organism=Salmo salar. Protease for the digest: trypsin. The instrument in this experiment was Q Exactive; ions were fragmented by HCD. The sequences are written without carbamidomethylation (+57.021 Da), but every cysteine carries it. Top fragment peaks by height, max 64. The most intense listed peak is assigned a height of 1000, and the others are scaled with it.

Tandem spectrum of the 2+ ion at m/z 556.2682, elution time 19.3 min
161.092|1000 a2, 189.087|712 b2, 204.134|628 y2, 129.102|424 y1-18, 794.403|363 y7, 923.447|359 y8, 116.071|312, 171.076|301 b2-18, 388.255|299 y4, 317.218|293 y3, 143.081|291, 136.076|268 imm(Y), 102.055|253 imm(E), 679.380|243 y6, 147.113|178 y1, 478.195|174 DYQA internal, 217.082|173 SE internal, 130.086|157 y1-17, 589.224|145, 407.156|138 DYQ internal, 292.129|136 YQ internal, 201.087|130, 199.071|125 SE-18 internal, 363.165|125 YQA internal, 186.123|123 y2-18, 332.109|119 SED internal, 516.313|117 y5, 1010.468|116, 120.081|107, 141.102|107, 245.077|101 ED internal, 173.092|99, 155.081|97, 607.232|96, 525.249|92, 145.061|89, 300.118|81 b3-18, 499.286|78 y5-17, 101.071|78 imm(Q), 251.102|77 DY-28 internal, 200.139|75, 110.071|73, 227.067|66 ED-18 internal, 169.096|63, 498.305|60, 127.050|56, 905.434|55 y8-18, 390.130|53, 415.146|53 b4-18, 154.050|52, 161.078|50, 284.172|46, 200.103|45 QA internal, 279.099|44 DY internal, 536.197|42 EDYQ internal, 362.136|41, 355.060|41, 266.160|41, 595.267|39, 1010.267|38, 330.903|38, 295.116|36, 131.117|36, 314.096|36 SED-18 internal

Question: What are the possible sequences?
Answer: TSEDYQALGK (confident, 99%)

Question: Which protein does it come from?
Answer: GDH/6PGL endoplasmic bifunctional protein (LOC106582765, A0A1S3P282), residues 121 to 130; number of other genes with the same peptide: 1.

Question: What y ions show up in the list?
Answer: y1, y2, y3, y4, y5, y6, y7 and y8.

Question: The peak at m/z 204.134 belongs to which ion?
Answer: What appears at m/z 204.134 is y2, namely the last 2 residues (GK), charge 1+.

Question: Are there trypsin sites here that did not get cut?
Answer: None.